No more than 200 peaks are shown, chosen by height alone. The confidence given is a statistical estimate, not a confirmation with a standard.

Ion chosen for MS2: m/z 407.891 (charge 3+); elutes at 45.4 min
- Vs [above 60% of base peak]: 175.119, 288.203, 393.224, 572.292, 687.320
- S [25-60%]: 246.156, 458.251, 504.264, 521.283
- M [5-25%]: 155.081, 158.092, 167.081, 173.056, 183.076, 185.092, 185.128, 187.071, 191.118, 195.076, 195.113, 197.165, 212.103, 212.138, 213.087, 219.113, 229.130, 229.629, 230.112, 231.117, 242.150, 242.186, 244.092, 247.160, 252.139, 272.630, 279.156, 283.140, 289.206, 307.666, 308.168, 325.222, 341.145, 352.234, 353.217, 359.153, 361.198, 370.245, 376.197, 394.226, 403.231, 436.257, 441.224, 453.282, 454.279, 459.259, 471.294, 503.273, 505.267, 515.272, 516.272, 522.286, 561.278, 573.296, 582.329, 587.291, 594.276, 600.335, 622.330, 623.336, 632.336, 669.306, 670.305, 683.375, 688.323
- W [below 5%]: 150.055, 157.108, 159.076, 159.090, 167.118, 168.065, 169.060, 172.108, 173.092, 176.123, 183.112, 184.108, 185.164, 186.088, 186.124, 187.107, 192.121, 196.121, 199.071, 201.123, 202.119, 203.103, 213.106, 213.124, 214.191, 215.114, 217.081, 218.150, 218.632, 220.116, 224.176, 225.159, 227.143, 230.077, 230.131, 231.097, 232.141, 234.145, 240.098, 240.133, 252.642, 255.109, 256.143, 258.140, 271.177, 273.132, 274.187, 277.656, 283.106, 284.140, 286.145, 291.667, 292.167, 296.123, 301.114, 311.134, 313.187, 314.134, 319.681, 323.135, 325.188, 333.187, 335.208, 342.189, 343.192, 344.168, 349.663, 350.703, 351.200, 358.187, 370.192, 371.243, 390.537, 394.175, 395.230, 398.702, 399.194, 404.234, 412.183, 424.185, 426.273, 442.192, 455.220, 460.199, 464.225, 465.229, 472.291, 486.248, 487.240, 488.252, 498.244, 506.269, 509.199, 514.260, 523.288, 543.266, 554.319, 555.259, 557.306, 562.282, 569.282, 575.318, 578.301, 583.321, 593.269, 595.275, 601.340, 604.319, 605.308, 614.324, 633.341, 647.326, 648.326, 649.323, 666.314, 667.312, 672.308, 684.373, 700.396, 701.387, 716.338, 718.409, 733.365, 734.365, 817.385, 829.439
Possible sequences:
#1 KIQTETQFAR (confidence 99%)
Theoretical neutral mass: 1220.6513 Da
Share of listed intensity explained: 41%
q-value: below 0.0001
From protein: Homoserine O-acetyltransferase (metAA, Q5LSN6)
Organism: Ruegeria pomeroyi
Precursor neutral mass: 1220.651 Da
Order not shown by the fragments: K1-I2
Assigned peaks: y3 (393.224), y1 (175.119), y2 (246.156), y4 (521.283), y5 (622.330), b9-18^2+ (515.272), y3 iso1 (394.226), internal QT-18 (212.103), y1-17 (158.092), b4-18 (453.282), internal QT (230.112), y2-17 (229.130), b4 (471.294), b5 (600.335), b3 (370.245), y4 iso1 (522.286), internal FA-28 (191.118), y5 iso1 (623.336), internal TE-18 (213.087), b3-18 (352.234), internal FA (219.113), b6-18 (683.375), internal QT iso1 (231.117), internal QTE-18 (341.145), b2 (242.186), b3-17 (353.217), internal QTE (359.153), y4-18 (503.273), internal IQ (242.150), b5-18 (582.329), y2 iso1 (247.160), y1 iso1 (176.123), b6-18^2+ (342.189), b5-18^2+ (291.667), b6 (701.387), internal TE-28 (203.103), b2-18 (224.176), internal TE (231.097), y5-17 (605.308), a2 (214.191), y5-18 (604.319), internal FA-28 iso1 (192.121), b5 iso1 (601.340), y1-18 (157.108), b2-17 (225.159), b6-18 iso1 (684.373), y6-18 (733.365), internal QT-18 iso1 (213.106), internal FA iso1 (220.116), internal QT-28 (202.119), b5-18^2+ iso1 (292.167), b7 (829.439), y4 iso2 (523.288), y6-18 iso1 (734.365), y3 iso2 (395.230), b4-18^2+ (227.143)

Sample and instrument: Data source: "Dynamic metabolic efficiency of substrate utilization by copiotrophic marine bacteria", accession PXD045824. The study covers Alteromonas macleodii and Ruegeria pomeroyi DSS-3. Experimental condition: strain: DSS-3; material: cells; medium: acetate. The protease used was trypsin. Recorded on Orbitrap Fusion.